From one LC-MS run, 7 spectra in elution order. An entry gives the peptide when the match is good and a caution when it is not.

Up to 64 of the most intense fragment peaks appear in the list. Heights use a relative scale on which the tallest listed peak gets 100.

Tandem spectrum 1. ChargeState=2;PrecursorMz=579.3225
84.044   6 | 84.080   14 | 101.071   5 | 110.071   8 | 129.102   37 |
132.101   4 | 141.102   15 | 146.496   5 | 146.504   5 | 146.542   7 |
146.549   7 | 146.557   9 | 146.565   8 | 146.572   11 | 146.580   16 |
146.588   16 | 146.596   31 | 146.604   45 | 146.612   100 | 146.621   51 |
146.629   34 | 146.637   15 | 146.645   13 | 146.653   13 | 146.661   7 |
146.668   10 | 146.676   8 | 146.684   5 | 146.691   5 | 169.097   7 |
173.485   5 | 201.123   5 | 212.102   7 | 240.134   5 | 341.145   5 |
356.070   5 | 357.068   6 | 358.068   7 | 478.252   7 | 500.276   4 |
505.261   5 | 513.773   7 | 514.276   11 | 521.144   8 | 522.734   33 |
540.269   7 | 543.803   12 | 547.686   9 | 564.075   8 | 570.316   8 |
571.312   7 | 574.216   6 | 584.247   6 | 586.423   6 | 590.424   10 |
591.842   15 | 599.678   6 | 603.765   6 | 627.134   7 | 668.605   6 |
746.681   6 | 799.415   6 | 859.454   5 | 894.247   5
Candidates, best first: no reliable match

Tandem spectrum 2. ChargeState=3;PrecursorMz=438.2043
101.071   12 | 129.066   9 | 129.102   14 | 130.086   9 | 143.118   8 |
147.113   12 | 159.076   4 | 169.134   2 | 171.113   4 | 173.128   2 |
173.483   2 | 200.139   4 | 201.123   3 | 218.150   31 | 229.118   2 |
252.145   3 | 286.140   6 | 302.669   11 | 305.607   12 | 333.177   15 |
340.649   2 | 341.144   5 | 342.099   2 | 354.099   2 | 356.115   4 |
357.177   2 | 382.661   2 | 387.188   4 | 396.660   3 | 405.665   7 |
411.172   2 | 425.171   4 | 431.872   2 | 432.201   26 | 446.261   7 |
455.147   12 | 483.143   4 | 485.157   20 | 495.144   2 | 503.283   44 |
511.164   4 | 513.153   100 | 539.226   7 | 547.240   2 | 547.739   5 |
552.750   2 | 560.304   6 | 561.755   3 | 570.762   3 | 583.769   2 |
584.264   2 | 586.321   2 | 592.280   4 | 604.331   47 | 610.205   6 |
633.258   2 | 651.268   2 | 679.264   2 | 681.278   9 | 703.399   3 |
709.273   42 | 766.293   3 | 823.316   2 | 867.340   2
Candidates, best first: no peptide assigned

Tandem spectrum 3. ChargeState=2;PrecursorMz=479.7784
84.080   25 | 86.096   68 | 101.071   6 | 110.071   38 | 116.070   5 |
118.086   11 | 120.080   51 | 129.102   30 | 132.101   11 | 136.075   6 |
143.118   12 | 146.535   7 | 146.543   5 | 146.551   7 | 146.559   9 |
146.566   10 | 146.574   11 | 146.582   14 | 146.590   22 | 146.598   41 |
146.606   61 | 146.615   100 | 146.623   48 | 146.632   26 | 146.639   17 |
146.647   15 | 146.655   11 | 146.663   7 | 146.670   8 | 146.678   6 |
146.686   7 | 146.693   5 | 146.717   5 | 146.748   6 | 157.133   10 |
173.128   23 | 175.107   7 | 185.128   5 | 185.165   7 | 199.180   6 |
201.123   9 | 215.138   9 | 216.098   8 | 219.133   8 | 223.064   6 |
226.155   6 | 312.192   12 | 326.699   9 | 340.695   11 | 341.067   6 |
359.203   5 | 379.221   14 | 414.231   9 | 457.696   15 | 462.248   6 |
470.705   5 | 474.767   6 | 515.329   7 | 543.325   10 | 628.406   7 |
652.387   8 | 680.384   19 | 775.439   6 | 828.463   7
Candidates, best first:
1. TTRIAHFL (very weak)
Annotated peaks:
immonium L/I	86.096
immonium F	120.080
immonium H	110.071
b6	680.384
b6^2	340.695
y1	132.101
b5	543.325
b7^2	414.231
a6	652.387
a5	515.329
a2	175.107
b3	359.203

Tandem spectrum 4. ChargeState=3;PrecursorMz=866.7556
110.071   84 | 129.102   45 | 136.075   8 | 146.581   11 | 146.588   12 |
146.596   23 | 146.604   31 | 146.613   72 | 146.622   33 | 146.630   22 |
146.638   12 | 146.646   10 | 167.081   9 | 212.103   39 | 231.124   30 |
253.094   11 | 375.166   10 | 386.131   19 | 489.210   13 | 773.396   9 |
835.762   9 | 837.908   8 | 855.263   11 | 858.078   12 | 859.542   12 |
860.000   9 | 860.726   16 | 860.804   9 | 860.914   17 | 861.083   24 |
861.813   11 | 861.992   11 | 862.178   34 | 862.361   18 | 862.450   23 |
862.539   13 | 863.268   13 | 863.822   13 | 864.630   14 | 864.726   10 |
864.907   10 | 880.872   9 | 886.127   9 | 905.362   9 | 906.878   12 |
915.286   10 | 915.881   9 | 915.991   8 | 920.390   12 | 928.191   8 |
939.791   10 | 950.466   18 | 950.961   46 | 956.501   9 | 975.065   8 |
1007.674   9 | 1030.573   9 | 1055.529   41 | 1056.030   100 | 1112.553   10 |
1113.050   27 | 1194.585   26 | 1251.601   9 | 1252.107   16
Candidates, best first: not identified

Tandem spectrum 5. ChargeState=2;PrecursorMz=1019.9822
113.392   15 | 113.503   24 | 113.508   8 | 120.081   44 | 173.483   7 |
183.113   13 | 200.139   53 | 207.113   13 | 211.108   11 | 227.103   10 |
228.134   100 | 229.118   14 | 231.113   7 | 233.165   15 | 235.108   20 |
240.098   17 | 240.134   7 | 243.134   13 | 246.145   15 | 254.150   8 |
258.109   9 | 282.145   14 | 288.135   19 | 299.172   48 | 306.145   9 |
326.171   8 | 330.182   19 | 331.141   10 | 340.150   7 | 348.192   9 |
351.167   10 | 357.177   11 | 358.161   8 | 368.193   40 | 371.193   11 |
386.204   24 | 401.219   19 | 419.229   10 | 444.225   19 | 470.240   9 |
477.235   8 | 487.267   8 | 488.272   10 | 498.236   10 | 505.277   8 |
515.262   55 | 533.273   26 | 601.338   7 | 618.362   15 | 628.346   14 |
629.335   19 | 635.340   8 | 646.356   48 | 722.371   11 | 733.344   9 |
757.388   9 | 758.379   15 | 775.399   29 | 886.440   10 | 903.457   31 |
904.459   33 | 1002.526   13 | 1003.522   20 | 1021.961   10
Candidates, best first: no peptide assigned

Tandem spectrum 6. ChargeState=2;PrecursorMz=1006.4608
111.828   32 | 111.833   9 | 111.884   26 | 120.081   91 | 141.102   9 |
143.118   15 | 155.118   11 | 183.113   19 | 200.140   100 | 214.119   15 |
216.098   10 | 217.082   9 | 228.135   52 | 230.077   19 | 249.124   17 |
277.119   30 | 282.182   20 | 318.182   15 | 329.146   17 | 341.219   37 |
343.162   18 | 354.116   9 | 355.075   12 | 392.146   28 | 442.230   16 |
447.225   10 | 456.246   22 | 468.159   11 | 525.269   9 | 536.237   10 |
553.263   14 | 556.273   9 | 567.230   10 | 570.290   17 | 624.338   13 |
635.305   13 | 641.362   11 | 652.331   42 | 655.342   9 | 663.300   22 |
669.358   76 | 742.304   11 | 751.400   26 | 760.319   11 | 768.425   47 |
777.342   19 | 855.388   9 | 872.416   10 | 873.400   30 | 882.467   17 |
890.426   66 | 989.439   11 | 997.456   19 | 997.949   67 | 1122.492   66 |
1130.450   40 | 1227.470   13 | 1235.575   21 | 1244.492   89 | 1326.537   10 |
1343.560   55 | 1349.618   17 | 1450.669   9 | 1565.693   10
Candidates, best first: unidentified

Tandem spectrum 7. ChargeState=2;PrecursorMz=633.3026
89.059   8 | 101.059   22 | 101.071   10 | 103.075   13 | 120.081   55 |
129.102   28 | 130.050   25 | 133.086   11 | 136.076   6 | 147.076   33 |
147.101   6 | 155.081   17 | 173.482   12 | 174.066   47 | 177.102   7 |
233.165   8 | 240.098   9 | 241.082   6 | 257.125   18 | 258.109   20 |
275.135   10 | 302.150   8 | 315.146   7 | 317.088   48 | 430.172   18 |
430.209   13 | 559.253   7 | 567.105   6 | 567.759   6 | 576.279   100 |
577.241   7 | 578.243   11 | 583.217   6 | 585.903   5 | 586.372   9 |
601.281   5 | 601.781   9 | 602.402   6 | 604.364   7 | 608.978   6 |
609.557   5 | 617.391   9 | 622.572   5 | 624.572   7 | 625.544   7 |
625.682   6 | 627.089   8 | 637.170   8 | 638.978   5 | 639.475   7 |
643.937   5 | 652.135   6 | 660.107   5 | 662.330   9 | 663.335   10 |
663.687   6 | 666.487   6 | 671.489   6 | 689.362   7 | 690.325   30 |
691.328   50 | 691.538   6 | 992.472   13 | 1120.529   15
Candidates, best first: none found

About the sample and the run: The biological source of the sample is Homo sapiens. Sample conditions: run type: fraction series; strain: SK-N-MC expressing HLA-A*02:01; material: cells; health: Ewing sarcoma; treatment: interferon gamma; dose: 100 IU/mL; time: 24 h; extract: HLA class I peptides (bb7.2 immunoprecipitation); fraction: 4. The peptides were not produced by a protease digestion step. The peptide ions were fragmented by HCD; the mass spectrometer was Orbitrap Fusion.